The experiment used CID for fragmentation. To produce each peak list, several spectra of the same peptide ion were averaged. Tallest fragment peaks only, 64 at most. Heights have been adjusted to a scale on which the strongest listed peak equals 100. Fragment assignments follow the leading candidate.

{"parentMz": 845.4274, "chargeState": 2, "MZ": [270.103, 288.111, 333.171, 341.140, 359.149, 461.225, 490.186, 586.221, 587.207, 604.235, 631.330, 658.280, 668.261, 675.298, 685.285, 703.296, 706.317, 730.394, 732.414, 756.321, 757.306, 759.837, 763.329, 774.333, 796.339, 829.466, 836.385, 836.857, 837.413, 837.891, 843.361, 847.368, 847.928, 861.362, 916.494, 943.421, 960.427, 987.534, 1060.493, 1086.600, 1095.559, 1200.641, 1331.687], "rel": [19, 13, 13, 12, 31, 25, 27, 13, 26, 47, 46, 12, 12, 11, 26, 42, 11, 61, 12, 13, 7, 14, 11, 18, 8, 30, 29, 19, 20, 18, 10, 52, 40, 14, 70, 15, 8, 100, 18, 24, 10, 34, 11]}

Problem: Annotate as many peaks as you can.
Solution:
* 333.171 = y3
* 461.225 = y4
* 631.330 = y6
* 730.394 = y7
* 829.466 = y8
* 916.494 = y9
* 987.534 = y10
* 1086.600 = y11
* 1200.641 = y12
* 1331.687 = y13
* 288.111 = b3
* 359.149 = b4
* 490.186 = b5
* 604.235 = b6
* 703.296 = b7
* 774.333 = b8
* 861.362 = b9
* 960.427 = b10
* 270.103 = b3-H2O
* 341.140 = b4-H2O
* 586.221 = b6-H2O
* 587.207 = b6-NH3
* 685.285 = b7-H2O
* 756.321 = b8-H2O
* 757.306 = b8-NH3
* 843.361 = b9-H2O
* 675.298 = a7

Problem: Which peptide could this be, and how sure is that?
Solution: ESAAMNVASVVGIQADK
Probability correct: 0.99
Next best: -

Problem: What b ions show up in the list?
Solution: b3, b4, b5, b6, b7, b8, b9 and b10.

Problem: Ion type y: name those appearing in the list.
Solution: y3, y4, y6, y7, y8, y9, y10, y11, y12 and y13.

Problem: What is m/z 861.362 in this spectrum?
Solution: The identity of the m/z 861.362 peak is b9: the first 9 residues (ESAAMNVAS), charge 1+.

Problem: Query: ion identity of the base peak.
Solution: What appears at m/z 987.534 is y10, namely the last 10 residues (ASVVGIQADK), charge 1+.